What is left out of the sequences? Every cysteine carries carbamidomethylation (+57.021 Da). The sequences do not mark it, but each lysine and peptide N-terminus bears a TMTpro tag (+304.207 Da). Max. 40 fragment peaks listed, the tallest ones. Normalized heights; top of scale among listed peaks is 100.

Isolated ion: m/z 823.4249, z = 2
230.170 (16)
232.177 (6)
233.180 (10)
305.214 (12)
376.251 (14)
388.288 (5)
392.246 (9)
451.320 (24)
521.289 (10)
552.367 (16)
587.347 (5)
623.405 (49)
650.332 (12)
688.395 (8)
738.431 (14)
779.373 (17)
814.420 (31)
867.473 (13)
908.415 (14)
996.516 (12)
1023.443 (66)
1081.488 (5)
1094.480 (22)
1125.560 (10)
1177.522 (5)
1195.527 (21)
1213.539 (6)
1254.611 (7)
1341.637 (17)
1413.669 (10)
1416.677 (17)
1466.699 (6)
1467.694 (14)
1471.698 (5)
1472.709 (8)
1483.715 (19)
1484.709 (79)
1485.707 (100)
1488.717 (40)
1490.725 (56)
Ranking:
* SEEEEDATK (prob. 99%)
Modified residues: only the fixed ones; Calculated monoisotopic mass: 1644.8340 Da; Mass error: +0.8 ppm; Intensity explained: 45%; Cleavages seen: 8 of 8; Source protein: RNA 3'-terminal phosphate cyclase (RtcA, Q9D7H3); Location: 341-349; Species: Mus musculus; Observed mass: 1644.835 Da; Stretches of unproven order: none
Fragment annotation:
* 451.320 = y1
* 552.367 = y2
* 623.405 = y3
* 738.431 = y4
* 867.473 = y5
* 996.516 = y6
* 1125.560 = y7
* 1254.611 = y8
* 392.246 = b1
* 521.289 = b2
* 650.332 = b3
* 779.373 = b4
* 908.415 = b5
* 1023.443 = b6
* 1094.480 = b7
* 1195.527 = b8
* 1177.522 = b8-H2O
* 814.420 = p-H2O++
* 305.214 = whole tag

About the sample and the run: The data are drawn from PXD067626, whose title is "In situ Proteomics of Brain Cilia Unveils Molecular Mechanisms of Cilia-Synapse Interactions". Source organism: Mus musculus. Sample conditions: extract: streptavidin-enriched biotinylated proteins; fraction: fraction 1. The protein sample was treated with trypsin for digestion. Dissociation method: HCD.